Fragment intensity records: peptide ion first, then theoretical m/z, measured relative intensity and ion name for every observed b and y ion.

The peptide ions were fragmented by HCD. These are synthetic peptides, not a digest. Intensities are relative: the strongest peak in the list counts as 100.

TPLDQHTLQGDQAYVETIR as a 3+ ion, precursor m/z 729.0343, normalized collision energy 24
175.119 | 6 "y1"; 199.108 | 12 "b2"; 312.192 | 6 "b3"; 389.251 | 15 "y3"; 390.716 | 6 "y6^2"; 397.196 | 12 "b7^2";
427.219 | 9 "b4"; 453.738 | 9 "b8^2"; 490.264 | 6 "y8^2"; 517.767 | 42 "b9^2"; 518.293 | 39 "y4"; 546.278 | 6 "b10^2";
603.791 | 45 "b11^2"; 617.362 | 73 "y5"; 640.318 | 18 "y11^2"; 667.820 | 67 "b12^2"; 692.336 | 9 "b6"; 696.859 | 3 "y12^2";
703.339 | 79 "b13^2"; 780.425 | 100 "y6"; 784.871 | 15 "b14^2"; 793.384 | 9 "b7"; 815.913 | 6 "y14^2"; 834.405 | 6 "b15^2";
851.462 | 67 "y7"; 879.942 | 6 "y15^2"; 906.468 | 15 "b8"; 937.456 | 15 "y16^2"; 979.521 | 21 "y8"; 993.998 | 24 "y17^2";
1034.526 | 12 "b9"; 1042.524 | 6 "y18^2"; 1094.548 | 6 "y9"; 1151.569 | 30 "y10"; 1206.575 | 9 "b11"; 1279.628 | 9 "y11";
1405.671 | 6 "b13"

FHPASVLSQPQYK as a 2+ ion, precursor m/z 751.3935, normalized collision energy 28
147.113 | 3 "y1"; 285.135 | 97 "b2"; 310.176 | 3 "y2"; 453.224 | 1 "b4"; 535.287 | 24 "y4"; 609.330 | 13 "y11^2";
677.859 | 5 "y12^2"; 750.378 | 7 "y6"; 863.462 | 9 "y7"; 962.531 | 3 "y8"; 967.500 | 3 "b9"; 1049.563 | 8 "y9";
1120.600 | 5 "y10"; 1217.652 | 100 "y11"

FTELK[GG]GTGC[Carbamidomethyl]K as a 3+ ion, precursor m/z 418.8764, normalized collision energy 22
147.113 | 4 "y1"; 233.110 | 2 "y4^2"; 249.123 | 34 "b2"; 261.621 | 2 "y5^2"; 307.143 | 3 "y2"; 364.165 | 22 "y3";
367.198 | 15 "b5^2"; 378.166 | 19 "b3"; 382.690 | 37 "y6^2"; 395.708 | 2 "b6^2"; 439.232 | 23 "y7^2"; 446.232 | 2 "b7^2";
465.213 | 17 "y4"; 491.250 | 14 "b4"; 503.753 | 25 "y8^2"; 522.234 | 100 "y5"; 554.277 | 60 "y9^2"; 733.388 | 2 "b5";
764.372 | 8 "y6"; 790.409 | 1 "b6"; 877.456 | 6 "y7"

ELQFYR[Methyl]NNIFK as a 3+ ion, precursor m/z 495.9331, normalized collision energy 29
147.113 | 15 "y1"; 243.134 | 3 "b2"; 294.181 | 22 "y2"; 403.238 | 10 "y6^2"; 407.265 | 2 "y3"; 484.769 | 46 "y7^2";
540.267 | 1 "b8^2"; 558.303 | 100 "y8^2"; 622.333 | 58 "y9^2"; 635.351 | 4 "y5"; 678.875 | 6 "y10^2"

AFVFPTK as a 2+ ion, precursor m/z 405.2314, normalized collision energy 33
147.113 | 19 "y1"; 219.113 | 22 "b2"; 248.160 | 17 "y2"; 318.181 | 2 "b3"; 345.213 | 100 "y3"; 492.282 | 37 "y4";
591.350 | 19 "y5"; 738.419 | 3 "y6"

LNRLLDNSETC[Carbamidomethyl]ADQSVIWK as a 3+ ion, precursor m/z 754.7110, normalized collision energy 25
147.113 | 31 "y1"; 228.134 | 3 "b2"; 333.192 | 100 "y2"; 363.219 | 2 "b6^2"; 380.721 | 2 "y6^2"; 384.235 | 12 "b3";
420.240 | 3 "b7^2"; 438.235 | 2 "y7^2"; 446.276 | 57 "y3"; 463.756 | 16 "b8^2"; 473.753 | 3 "y8^2"; 497.319 | 13 "b4";
528.278 | 21 "b9^2"; 545.345 | 17 "y4"; 553.769 | 28 "y9^2"; 578.801 | 28 "b10^2"; 604.292 | 36 "y10^2"; 610.404 | 42 "b5";
632.377 | 36 "y5"; 658.817 | 8 "b11^2"; 694.335 | 5 "b12^2"; 712.330 | 2 "y12^2"; 725.430 | 32 "b6"; 751.849 | 11 "b13^2";
760.435 | 29 "y6"; 815.878 | 7 "b14^2"; 839.473 | 34 "b7"; 859.394 | 11 "b15^2"; 875.462 | 83 "y7"; 883.407 | 1 "y15^2";
908.928 | 5 "b16^2"; 926.505 | 27 "b8"; 946.499 | 86 "y8"; 965.470 | 3 "b17^2"; 1017.999 | 2 "y17^2"; 1055.548 | 64 "b9";
1058.510 | 3 "b18^2"; 1075.021 | 2 "y18^2"; 1106.530 | 63 "y9"; 1156.596 | 28 "b10"; 1207.578 | 54 "y10"; 1316.626 | 5 "b11";
1336.620 | 7 "y11"; 1387.663 | 4 "b12"; 1423.652 | 2 "y12"; 1502.690 | 4 "b13"

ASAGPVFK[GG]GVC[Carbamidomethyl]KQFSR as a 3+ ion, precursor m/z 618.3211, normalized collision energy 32
159.076 | 28 "b2"; 175.119 | 13 "y1"; 262.151 | 4 "y2"; 287.135 | 7 "b4"; 409.219 | 12 "y3"; 413.205 | 6 "y6^2";
491.250 | 14 "y8^2"; 537.278 | 18 "y4"; 612.319 | 34 "y9^2"; 665.373 | 12 "y5"; 685.854 | 99 "y10^2"; 735.388 | 38 "y11^2";
783.914 | 100 "y12^2"; 812.425 | 95 "y13^2"; 825.404 | 25 "y6"; 847.943 | 47 "y14^2"; 891.459 | 12 "y15^2"; 924.472 | 6 "y7";
981.493 | 54 "y8"; 1223.631 | 12 "y9"; 1370.700 | 11 "y10"

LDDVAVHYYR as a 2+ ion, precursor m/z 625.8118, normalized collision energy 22
175.119 | 9 "y1"; 229.118 | 11 "b2"; 338.182 | 12 "y2"; 344.145 | 41 "b3"; 369.190 | 3 "y5^2"; 404.709 | 17 "y6^2";
443.214 | 20 "b4"; 454.243 | 38 "y7^2"; 501.246 | 31 "y3"; 511.756 | 99 "y8^2"; 514.251 | 25 "b5"; 569.270 | 28 "y9^2";
613.319 | 24 "b6"; 638.305 | 100 "y4"; 737.373 | 49 "y5"; 750.378 | 16 "b7"; 808.410 | 77 "y6"; 907.478 | 8 "y7";
913.441 | 7 "b8"; 1022.505 | 17 "y8"; 1076.505 | 5 "b9"; 1137.532 | 5 "y9"

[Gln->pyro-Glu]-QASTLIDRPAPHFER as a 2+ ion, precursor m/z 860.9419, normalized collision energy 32
175.119 | 36 "y1"; 270.108 | 2 "b3"; 304.162 | 5 "y2"; 371.156 | 15 "b4"; 451.230 | 4 "y3"; 484.240 | 10 "b5";
505.270 | 100 "y8^2"; 562.783 | 3 "y9^2"; 588.289 | 1 "y4"; 597.324 | 2 "b6"; 619.325 | 3 "y10^2"; 635.831 | 9 "b12^2";
675.867 | 2 "y11^2"; 685.342 | 13 "y5"; 709.365 | 4 "b13^2"; 726.391 | 2 "y12^2"; 756.379 | 2 "y6"; 769.907 | 1 "y13^2";
773.886 | 5 "b14^2"; 853.432 | 36 "y7"; 868.452 | 12 "b8"; 1009.533 | 2 "y8"; 1036.542 | 11 "b10"; 1270.654 | 5 "b12";
1417.722 | 1 "b13"; 1546.765 | 10 "b14"

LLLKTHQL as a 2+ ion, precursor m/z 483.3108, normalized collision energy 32
132.102 | 15 "y1"; 227.175 | 63 "b2"; 260.160 | 17 "y2"; 370.227 | 25 "y6^2"; 397.219 | 23 "y3"; 417.763 | 12 "b7^2";
426.769 | 52 "y7^2"; 498.267 | 31 "y4"; 626.362 | 55 "y5"; 706.461 | 19 "b6"; 739.446 | 100 "y6"; 852.530 | 22 "y7"

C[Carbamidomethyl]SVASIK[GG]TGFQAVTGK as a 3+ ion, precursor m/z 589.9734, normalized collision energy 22
147.113 | 16 "y1"; 204.134 | 13 "y2"; 248.070 | 26 "b2"; 305.182 | 27 "y3"; 347.138 | 20 "b3"; 375.711 | 6 "y7^2";
404.250 | 11 "y4"; 418.175 | 18 "b4"; 430.718 | 20 "b7^2"; 454.745 | 11 "y9^2"; 475.287 | 19 "y5"; 481.242 | 10 "b8^2";
505.208 | 11 "b5"; 575.814 | 44 "y10^2"; 583.287 | 17 "b10^2"; 603.346 | 24 "y6"; 618.292 | 13 "b6"; 632.356 | 20 "y11^2";
647.316 | 5 "b11^2"; 675.872 | 43 "y12^2"; 682.835 | 17 "b12^2"; 711.391 | 77 "y13^2"; 732.369 | 9 "b13^2"; 750.414 | 25 "y7";
760.925 | 74 "y14^2"; 804.441 | 13 "y15^2"; 807.436 | 100 "y8"; 860.429 | 8 "b7"; 908.484 | 57 "y9"

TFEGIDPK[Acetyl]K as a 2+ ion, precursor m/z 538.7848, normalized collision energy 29
147.113 | 18 "y1"; 249.123 | 67 "b2"; 317.218 | 9 "y2"; 378.166 | 9 "b3"; 414.271 | 85 "y3"; 435.187 | 7 "b4";
488.261 | 5 "y8^2"; 529.298 | 35 "y4"; 642.382 | 7 "y5"; 663.298 | 1 "b6"; 699.404 | 73 "y6"; 828.446 | 100 "y7";
975.515 | 2 "y8"